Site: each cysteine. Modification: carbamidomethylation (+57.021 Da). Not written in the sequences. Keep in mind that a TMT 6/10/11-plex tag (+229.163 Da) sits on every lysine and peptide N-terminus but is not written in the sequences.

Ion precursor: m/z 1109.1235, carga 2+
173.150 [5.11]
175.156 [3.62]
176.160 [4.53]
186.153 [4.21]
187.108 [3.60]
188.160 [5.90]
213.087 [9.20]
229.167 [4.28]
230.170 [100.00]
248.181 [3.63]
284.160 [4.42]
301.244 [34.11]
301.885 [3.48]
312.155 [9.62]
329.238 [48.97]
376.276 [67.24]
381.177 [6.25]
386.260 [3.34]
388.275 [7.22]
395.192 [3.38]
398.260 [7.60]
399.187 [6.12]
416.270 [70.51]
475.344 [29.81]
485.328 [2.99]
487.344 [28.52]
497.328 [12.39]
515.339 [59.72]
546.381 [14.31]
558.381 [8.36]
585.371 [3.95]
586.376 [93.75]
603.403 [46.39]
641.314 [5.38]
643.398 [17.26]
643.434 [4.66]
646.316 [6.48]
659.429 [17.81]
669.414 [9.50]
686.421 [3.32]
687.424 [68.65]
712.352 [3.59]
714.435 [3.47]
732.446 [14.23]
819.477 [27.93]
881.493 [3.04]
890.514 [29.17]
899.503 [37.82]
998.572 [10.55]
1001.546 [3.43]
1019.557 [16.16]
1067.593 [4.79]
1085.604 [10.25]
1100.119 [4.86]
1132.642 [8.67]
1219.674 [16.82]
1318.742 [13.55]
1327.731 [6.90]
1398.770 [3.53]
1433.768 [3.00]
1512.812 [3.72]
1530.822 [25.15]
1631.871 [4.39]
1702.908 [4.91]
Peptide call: VSVATPDVSLEASEGAVK
Confidence: very strong
Elemental formula: C91[13C]8H167N21[15N]2O33; Share of listed intensity explained: 91%; Bond coverage: 17 of 17; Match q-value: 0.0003; Source protein: AHNAK nucleoprotein (Ahnak, E9Q616); Location: 5165-5182; Species: Mus musculus
Annotated peaks: 376.276 y1; 475.344 y2; 546.381 y3; 603.403 y4; 732.446 y5; 819.477 y6; 890.514 y7; 1019.557 y8; 1132.642 y9; 1219.674 y10; 1318.742 y11; 1433.768 y12; 1530.822 y13; 1631.871 y14; 1702.908 y15; 329.238 b1; 416.270 b2; 515.339 b3; 586.376 b4; 687.424 b5; 899.503 b7; 998.572 b8; 1085.604 b9; 1327.731 b11; 1398.770 b12; 714.435 y5-H2O; 1001.546 y8-H2O; 1512.812 y13-H2O; 398.260 b2-H2O; 497.328 b3-H2O; 669.414 b5-H2O; 881.493 b7-H2O; 1067.593 b9-H2O; 301.244 a1; 388.275 a2; 487.344 a3; 558.381 a4; 659.429 a5; 1100.119 prec-H2O^2; 187.108 internal SV; 213.087 internal PD; 312.155 internal PDV; 399.187 internal PDVS; 641.314 internal PDVSLE; 230.170 tag ion

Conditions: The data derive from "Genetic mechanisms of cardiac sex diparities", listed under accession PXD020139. The origin of the sample is Mus musculus. The sample: material: heart; mixed conditions: sexes and strains or genotypes in one TMT set; fraction: 3. The proteins underwent trypsin digestion. Precursors were fragmented using HCD; instrument: Q Exactive HF.